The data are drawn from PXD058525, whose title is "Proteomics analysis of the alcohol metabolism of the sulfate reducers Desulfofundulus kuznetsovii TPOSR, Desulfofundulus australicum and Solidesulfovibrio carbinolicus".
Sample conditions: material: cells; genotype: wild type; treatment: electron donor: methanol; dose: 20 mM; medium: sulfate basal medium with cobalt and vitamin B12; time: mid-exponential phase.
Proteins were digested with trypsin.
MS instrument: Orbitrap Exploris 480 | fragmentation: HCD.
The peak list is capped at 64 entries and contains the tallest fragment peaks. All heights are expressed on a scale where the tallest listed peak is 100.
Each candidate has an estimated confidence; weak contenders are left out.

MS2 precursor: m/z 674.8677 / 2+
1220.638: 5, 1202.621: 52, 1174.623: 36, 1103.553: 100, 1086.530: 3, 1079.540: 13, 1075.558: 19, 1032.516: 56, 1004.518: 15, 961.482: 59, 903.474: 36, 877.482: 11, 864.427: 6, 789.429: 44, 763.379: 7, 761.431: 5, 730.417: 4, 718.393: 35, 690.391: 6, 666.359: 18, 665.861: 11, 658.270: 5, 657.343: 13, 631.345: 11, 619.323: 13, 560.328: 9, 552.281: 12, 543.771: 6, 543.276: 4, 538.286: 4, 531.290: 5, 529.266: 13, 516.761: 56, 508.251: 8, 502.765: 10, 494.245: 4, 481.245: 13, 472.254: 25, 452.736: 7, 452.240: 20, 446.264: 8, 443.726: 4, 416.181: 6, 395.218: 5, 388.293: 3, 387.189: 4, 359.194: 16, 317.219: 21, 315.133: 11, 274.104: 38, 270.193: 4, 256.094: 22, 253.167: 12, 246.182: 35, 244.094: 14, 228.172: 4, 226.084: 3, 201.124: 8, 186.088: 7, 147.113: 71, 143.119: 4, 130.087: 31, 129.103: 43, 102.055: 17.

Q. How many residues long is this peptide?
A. It has 12 residues.

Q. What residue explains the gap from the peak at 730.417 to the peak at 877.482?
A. The observed gap, 147.065, agrees with the residue mass of phenylalanine (F), 147.068.

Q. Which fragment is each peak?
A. y1 +K 147.113; y2 +V 246.182; y3 +A 317.219; y4 +E 446.264; y6 +AN 631.345; y7 +V 730.417; y8 +F 877.482; y10 +SD 1079.540; b2 +LR 270.193; b4 +SD 472.254; b5 +F 619.323; b6 +V 718.393; b7 +A 789.429; b7^2 395.218; b8 +N 903.474; b8^2 452.240; b9 +E 1032.516; b9^2 516.761; b10 +A 1103.553; b10^2 552.281; b11 +V 1202.621; y1-H2O 129.103; y1-NH3 130.087; y2-H2O 228.172; y5-NH3 543.276; b2-NH3 253.167; b8-NH3^2 443.726; b9-NH3^2 508.251; b10-NH3 1086.530; b10-NH3^2 543.771; a7 761.431; a9 1004.518; a10 1075.558; a11 1174.623; prec-H2O^2 665.861; prec-NH3^2 666.359; int. AN 186.088; int. NE-H2O 226.084; int. NE 244.094; int. ANE 315.133; immonium E 102.055

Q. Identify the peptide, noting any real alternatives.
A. LRSDFVANEAVK 0.99